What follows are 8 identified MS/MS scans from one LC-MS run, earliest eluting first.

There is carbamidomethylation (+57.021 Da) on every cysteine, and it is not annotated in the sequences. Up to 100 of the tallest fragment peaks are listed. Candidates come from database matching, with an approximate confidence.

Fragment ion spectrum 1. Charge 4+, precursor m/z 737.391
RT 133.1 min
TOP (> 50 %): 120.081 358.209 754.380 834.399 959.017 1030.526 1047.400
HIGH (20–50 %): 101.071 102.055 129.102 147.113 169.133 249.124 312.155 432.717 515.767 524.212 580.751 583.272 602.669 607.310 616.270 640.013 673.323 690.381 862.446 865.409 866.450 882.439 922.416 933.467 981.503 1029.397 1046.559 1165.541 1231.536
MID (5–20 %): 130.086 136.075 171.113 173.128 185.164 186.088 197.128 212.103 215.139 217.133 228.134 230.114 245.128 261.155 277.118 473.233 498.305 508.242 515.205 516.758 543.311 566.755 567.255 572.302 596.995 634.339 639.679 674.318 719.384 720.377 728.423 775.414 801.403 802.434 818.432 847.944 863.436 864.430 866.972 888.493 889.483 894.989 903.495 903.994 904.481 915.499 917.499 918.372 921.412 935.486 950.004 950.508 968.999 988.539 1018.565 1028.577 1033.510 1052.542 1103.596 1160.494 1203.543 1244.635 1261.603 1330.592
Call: IIRDKGTMLGKIEFEGQPVDFVDPNK, probability 0.99
Modifications: none
Formula: C132H212N34O40S
Protein match: Carbamoyl-phosphate synthase [ammonia], mitochondrial (CPS1, P31327)
Protein positions: 172-197
Fragment matches: 101.071 (imm(Q)), 102.055 (imm(E)), 120.081 (imm(F)), 129.102 (y1-H2O), 130.086 (y1-NH3), 147.113 (y1), 261.155 (y2), 312.155 (PVD internal), 358.209 (y3), 473.233 (y4), 498.305 (b4), 515.767 (y9++), 543.311 (b10++), 572.302 (y5), 596.995 (b16+++), 639.679 (b17+++), 640.013 (b17+++ iso1), 673.323 (PVDFVD internal), 728.423 (b13++), 834.399 (y7), 894.989 (b16++), 915.499 (b8), 933.467 (y8), 950.004 (b17-H2O++), 950.508 (b17-NH3++), 959.017 (b17++), 1030.526 (y9)
Probable co-eluting peptide: EAQSRCGEEIAVQFVDM(ox)VK (3+, m/z 738.02): 508.242 (y4), 607.310 (y5), 754.380 (y6), 882.439 (y7), 918.372 (b8), 981.503 (y8), 1052.542 (y9), 1160.494 (b10), 1231.536 (b11)

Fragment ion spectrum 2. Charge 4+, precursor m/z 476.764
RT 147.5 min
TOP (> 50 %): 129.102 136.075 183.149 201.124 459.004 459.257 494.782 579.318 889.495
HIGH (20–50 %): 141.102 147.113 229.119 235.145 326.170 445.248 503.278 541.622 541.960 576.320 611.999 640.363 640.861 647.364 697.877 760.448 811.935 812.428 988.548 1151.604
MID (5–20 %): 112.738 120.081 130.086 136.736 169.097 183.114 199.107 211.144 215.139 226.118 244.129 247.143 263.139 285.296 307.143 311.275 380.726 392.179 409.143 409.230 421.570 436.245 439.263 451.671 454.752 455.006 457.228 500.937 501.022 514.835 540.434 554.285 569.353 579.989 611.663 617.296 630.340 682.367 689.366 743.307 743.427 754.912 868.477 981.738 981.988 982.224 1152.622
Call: APLDLDKYVEIARLCK, probability 0.99
Modifications: only the fixed ones
Formula: C85H142N22O25S
Protein match: Serine/threonine-protein phosphatase 6 catalytic subunit (PPP6C, O00743)
Protein positions: 2-17
Fragment matches: 129.102 (y1-H2O), 130.086 (y1-NH3), 136.075 (imm(Y)), 141.102 (a2), 147.113 (y1), 169.097 (b2), 183.149 (PL-CO internal), 201.124 (LD-CO internal), 211.144 (PL internal), 229.119 (LD internal), 235.145 (YV-CO internal), 244.129 (DK internal), 263.139 (YV internal), 307.143 (y2), 326.170 (PLD internal), 380.726 (y6++), 392.179 (YVE internal), 436.245 (y7-H2O++), 445.248 (y7++), 457.228 (LDLD internal), 459.004 (y15++++), 459.257 (y15++++ iso1), 494.782 (y8++), 503.278 (y12+++), 541.622 (y13+++), 541.960 (y13+++ iso1), 576.320 (y4), 579.318 (y14+++), 611.663 (y15+++), 630.340 (y5-NH3), 640.363 (y10++), 640.861 (y10++ iso1), 647.364 (y5), 689.366 (y11-NH3++), 697.877 (y11++), 743.427 (y6-NH3), 760.448 (y6), 811.935 (y13++), 868.477 (y14++), 889.495 (y7), 988.548 (y8), 1151.604 (y9)

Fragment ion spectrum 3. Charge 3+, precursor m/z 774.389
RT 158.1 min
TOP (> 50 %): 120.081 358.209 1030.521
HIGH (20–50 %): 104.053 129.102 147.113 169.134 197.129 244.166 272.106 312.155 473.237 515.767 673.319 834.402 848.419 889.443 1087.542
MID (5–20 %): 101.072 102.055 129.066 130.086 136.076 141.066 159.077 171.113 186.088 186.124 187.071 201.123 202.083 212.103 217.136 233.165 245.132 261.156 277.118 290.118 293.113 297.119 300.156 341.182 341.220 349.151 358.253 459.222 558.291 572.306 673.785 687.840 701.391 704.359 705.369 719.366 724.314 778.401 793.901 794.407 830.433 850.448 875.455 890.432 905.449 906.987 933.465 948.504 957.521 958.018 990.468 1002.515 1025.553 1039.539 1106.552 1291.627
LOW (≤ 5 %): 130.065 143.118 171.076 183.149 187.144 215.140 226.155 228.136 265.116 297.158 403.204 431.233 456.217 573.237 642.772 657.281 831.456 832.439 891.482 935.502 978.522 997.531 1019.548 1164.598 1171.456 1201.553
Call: GTMLGKIEFEGQPVDFVDPNK, probability 0.99
Modifications: none
Formula: C104H161N25O33S
Protein match: Carbamoyl-phosphate synthase [ammonia], mitochondrial (CPS1, P31327)
Protein positions: 177-197
Fragment matches: 101.072 (imm(Q)), 102.055 (imm(E)), 104.053 (imm(M)), 120.081 (imm(F)), 129.102 (y1-H2O), 130.086 (y1-NH3), 141.066 (b2-H2O), 143.118 (LG-CO internal), 147.113 (y1), 159.077 (b2), 169.134 (PV-CO internal), 171.113 (LG internal), 186.088 (GQ internal), 186.124 (GK internal), 187.071 (EG internal), 197.129 (PV internal), 212.103 (PN internal), 217.136 (ML-CO internal), 245.132 (ML internal), 261.156 (y2), 272.106 (b3-H2O), 277.118 (EF internal), 290.118 (b3), 312.155 (PVD internal), 341.182 (y3-NH3), 358.209 (y3), 403.204 (b4), 456.217 (y4-NH3), 459.222 (PVDF internal), 473.237 (y4), 515.767 (y9++), 558.291 (PVDFV internal), 572.306 (y5), 673.319 (PVDFVD internal), 701.391 (b7), 719.366 (y6), 830.433 (b8), 834.402 (y7), 933.465 (y8), 1030.521 (y9), 1106.552 (b10), 1291.627 (b12)

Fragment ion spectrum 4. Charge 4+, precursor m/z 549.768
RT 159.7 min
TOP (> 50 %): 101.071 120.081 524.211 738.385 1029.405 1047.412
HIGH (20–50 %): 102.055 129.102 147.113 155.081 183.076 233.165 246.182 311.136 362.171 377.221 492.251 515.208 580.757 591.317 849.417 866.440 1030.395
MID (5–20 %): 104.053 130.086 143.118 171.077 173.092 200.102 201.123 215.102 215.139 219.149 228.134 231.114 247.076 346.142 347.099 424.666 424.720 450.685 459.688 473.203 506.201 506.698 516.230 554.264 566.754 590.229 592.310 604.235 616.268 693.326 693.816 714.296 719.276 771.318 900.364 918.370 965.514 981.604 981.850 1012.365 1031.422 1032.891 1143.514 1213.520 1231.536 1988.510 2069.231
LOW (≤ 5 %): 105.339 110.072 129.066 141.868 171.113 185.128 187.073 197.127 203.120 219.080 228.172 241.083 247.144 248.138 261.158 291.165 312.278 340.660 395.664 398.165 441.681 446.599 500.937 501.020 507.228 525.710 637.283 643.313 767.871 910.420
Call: EAQSRCGEEIAVQFVDMVK, probability 0.99
Modifications: only the fixed ones
Formula: C92H150N26O32S2
Protein match: D-3-phosphoglycerate dehydrogenase (PHGDH, O43175)
Protein positions: 290-308
Fragment matches: 101.071 (imm(Q)), 102.055 (a1), 104.053 (imm(M)), 120.081 (imm(F)), 129.102 (y1-H2O), 130.086 (y1-NH3), 143.118 (AV-CO internal), 147.113 (y1), 171.113 (AV internal), 173.092 (a2), 183.076 (b2-H2O), 185.128 (IA internal), 187.073 (GE internal), 200.102 (AQ internal), 203.120 (MV-CO internal), 215.102 (VD internal), 219.080 (DM-CO internal), 219.149 (FV-CO internal), 228.134 (VQ internal), 228.172 (y2-H2O), 231.114 (MV internal), 246.182 (y2), 247.076 (DM internal), 247.144 (FV internal), 311.136 (b3-H2O), 346.142 (VDM internal), 347.099 (CGE internal), 362.171 (FVD internal), 377.221 (y3), 398.165 (b4-H2O), 424.720 (y7-H2O++), 450.685 (b8-H2O++), 459.688 (b8++), 492.251 (y4), 515.208 (b9-H2O++), 524.211 (b9++), 554.264 (b5-H2O), 580.757 (b10++), 591.317 (y5), 616.268 (b11++), 714.296 (b6-H2O), 738.385 (y6), 771.318 (b7-H2O), 849.417 (y7-NH3), 866.440 (y7), 900.364 (b8-H2O), 910.420 (b16++), 918.370 (b8), 965.514 (y8), 1029.405 (b9-H2O), 1030.395 (b9-NH3), 1047.412 (b9), 1213.520 (b11-H2O), 1231.536 (b11)

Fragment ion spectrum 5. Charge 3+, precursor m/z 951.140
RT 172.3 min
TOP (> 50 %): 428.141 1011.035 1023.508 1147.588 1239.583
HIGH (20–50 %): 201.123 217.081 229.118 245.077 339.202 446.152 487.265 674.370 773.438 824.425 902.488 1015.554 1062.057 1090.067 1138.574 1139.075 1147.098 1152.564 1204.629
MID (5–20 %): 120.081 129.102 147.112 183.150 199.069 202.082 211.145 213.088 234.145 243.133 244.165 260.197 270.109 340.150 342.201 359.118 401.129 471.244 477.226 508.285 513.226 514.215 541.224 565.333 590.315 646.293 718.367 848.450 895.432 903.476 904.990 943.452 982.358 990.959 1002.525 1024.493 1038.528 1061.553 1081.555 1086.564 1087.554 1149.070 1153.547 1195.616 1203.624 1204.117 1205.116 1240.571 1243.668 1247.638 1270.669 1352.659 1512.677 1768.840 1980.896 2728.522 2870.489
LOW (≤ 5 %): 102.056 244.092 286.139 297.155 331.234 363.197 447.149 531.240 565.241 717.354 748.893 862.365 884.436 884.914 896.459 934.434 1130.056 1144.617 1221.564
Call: DENSINGTPDITVEIREHIQLNESK, probability 0.99
Modifications: none
Formula: C119H195N35O46
Protein match: Glycogen debranching enzyme (AGL, P35573)
Protein positions: 792-816
Fragment matches: 102.056 (imm(E)), 129.102 (y1-H2O), 147.112 (y1), 217.081 (a2), 234.145 (y2), 245.077 (b2), 342.201 (VEI internal), 359.118 (b3), 428.141 (b4-H2O), 446.152 (b4), 477.226 (y4), 541.224 (b5-H2O), 590.315 (y5), 718.367 (y6), 848.450 (y14++), 904.990 (y15++), 1002.525 (y17-NH3++), 1011.035 (y17++), 1061.553 (y18++), 1062.057 (y18++ iso1), 1081.555 (y19-NH3++), 1090.067 (y19++), 1138.574 (y20-NH3++), 1139.075 (y20-NH3++ iso1), 1147.098 (y20++), 1203.624 (y21++)

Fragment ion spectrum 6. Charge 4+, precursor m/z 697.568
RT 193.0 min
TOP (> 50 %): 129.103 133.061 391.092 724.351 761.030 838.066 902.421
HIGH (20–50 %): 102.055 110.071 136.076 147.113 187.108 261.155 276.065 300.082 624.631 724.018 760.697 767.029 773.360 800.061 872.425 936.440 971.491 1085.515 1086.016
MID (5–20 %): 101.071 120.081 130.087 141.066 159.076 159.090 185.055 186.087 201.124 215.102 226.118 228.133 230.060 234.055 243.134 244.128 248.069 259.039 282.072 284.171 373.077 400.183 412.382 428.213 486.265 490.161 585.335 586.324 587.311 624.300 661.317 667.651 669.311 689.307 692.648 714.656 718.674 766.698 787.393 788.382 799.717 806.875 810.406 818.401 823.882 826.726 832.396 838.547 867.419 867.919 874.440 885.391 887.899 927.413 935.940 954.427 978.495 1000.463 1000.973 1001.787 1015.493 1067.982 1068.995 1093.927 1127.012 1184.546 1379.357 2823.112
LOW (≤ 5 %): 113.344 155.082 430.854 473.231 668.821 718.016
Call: DCDVQGLEHDMEEINARWNTLNK, probability 0.90
Modifications: only the fixed ones
Formula: C115H179N35O42S2
Protein match: Microtubule-actin cross-linking factor 1, isoforms 6/7 (MACF1, O94854)
Protein positions: 1435-1457
Fragment matches: 101.071 (imm(Q)), 102.055 (imm(E)), 110.071 (imm(H)), 129.103 (y1-H2O), 130.087 (y1-NH3), 147.113 (y1), 159.090 (imm(W)), 244.128 (y2-NH3), 248.069 (a2), 261.155 (y2), 276.065 (b2), 373.077 (b3-H2O), 391.092 (b3), 400.183 (DVQG internal), 428.213 (QGLE internal), 490.161 (b4), 624.300 (y15+++), 724.018 (y18+++), 724.351 (y18+++ iso1), 766.698 (y19+++), 799.717 (y20+++), 838.066 (y21+++), 867.419 (y14++), 867.919 (y14++ iso1), 935.940 (y15++), 1000.463 (y16++), 1085.515 (y18++), 1086.016 (y18++ iso1)

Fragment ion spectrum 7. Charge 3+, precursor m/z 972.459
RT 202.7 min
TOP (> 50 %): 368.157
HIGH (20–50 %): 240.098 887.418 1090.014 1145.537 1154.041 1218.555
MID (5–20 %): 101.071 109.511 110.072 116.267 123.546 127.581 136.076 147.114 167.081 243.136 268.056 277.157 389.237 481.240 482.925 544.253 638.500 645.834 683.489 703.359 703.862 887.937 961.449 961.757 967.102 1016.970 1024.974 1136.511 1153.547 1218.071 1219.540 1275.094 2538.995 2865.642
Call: (pyro)-QQQLEQEQFHAFEEMIRNQELEK, probability 0.90
Modifications: cyclisation to pyroglutamate on the N-terminus
Formula: C126H191N35O43S
Protein match: STAM-binding protein (STAMBP, O95630)
Protein positions: 154-176
Fragment matches: 101.071 (imm(Q)), 110.072 (imm(H)), 147.114 (y1), 240.098 (b2), 368.157 (b3), 389.237 (y3), 481.240 (b4), 1153.547 (y18++), 1154.041 (y18++ iso1), 1218.071 (y19++)

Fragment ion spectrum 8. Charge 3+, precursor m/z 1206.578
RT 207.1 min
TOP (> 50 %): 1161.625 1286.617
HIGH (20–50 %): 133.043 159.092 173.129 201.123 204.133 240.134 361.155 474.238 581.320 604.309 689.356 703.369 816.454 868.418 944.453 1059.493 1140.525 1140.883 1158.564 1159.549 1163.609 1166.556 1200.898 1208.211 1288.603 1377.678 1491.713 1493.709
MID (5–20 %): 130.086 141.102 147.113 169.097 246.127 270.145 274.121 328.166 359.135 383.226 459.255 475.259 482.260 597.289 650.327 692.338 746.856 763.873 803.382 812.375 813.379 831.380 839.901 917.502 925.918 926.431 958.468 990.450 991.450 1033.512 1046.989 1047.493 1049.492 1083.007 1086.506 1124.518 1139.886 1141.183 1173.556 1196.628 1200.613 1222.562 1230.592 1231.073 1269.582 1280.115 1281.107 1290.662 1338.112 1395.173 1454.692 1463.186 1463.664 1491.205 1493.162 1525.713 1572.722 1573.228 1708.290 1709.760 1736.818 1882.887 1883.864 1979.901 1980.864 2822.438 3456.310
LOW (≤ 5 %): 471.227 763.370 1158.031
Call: TVCIYGHLDVQPAALEDGWDSEPFTLVERDGK, probability 0.99
Modifications: only the fixed ones
Formula: C160H241N41O53S
Protein match: Cytosolic non-specific dipeptidase (CNDP2, Q96KP4)
Protein positions: 93-124
Fragment matches: 130.086 (y1-NH3), 133.043 (imm(C(cam))), 141.102 (PA-CO internal), 147.113 (y1), 159.092 (imm(W)), 169.097 (PA internal), 173.129 (a2), 201.123 (b2), 204.133 (y2), 240.134 (PAA internal), 246.127 (CI-CO internal), 274.121 (CI internal), 359.135 (DGW internal), 361.155 (b3), 459.255 (y8++), 474.238 (b4), 475.259 (y4), 482.260 (PAALE internal), 581.320 (y10++), 597.289 (PAALED internal), 604.309 (y5), 689.356 (y12++), 692.338 (b12++), 703.369 (y6), 746.856 (y13++), 763.370 (b14++), 803.382 (a7), 813.379 (b7-H2O), 816.454 (y7), 831.380 (b7), 839.901 (y14++), 868.418 (y15++), 917.502 (y8), 925.918 (y16++), 944.453 (b8), 990.450 (y17++), 1046.989 (y18++), 1047.493 (y18++ iso1), 1059.493 (b9), 1158.031 (y21-NH3++), 1158.564 (b10), 1161.625 (y10), 1166.556 (y21++), 1200.898 (parent-NH3+++), 1230.592 (y22++), 1269.582 (b11-NH3), 1280.115 (y23++), 1286.617 (b11), 1290.662 (y11), 1377.678 (y12), 1454.692 (b13), 1491.205 (y27++), 1491.713 (y27++ iso1), 1572.722 (y28++), 1573.228 (y28++ iso1), 1882.887 (b17), 1979.901 (y17)

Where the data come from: The analysed material came from Homo sapiens. Recorded for this sample: method: Q Exactive, LC-MS/MS. The peptides come from proteins digested with trypsin. How were the ions fragmented? By HCD.